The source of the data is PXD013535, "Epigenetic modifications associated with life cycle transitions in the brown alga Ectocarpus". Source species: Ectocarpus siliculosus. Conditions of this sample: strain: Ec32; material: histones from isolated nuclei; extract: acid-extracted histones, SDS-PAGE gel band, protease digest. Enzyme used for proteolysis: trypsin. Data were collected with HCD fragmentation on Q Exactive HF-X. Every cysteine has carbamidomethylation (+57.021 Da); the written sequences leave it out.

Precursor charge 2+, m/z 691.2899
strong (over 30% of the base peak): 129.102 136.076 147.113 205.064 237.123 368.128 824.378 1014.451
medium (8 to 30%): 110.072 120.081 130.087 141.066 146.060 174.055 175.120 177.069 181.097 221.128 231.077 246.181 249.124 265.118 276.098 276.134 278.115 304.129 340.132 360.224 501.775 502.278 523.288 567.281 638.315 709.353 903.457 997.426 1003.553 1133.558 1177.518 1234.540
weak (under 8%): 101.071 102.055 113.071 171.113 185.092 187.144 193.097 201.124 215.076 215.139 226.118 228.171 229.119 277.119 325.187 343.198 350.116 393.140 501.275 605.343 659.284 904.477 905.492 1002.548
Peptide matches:
#1 M(+15.99)GYW(+3.99)DADYNVK (0.90)
Mods: oxidation on M1 and oxidation to kynurenine on W4
Chemical formula: C61H84N14O21S
Monoisotopic mass: 1380.5656 Da
Matched intensity: 60%
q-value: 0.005
From protein: Ribulose bisphosphate carboxylase large chain (rbcL, D1J7D6)
Protein positions: 26-36
Species: Ectocarpus siliculosus
Matched peaks: 129.102: y1-H2O, 130.087: y1-NH3, 136.076: immonium Y, 141.066: b2-CH4SO, 147.113: y1, 177.069: a2, 205.064: b2, 228.171: y2-H2O, 246.181: y2, 278.115: internal YN, 304.129: b3-CH4SO, 340.132: a3, 343.198: y3-NH3, 350.116: b3-H2O, 360.224: y3, 368.128: b3, 393.140: internal DYN, 523.288: y4, 638.315: y5, 709.353: y6, 824.378: y7, 997.426: y8-NH3, 1014.451: y8, 1177.518: y9, 1234.540: y10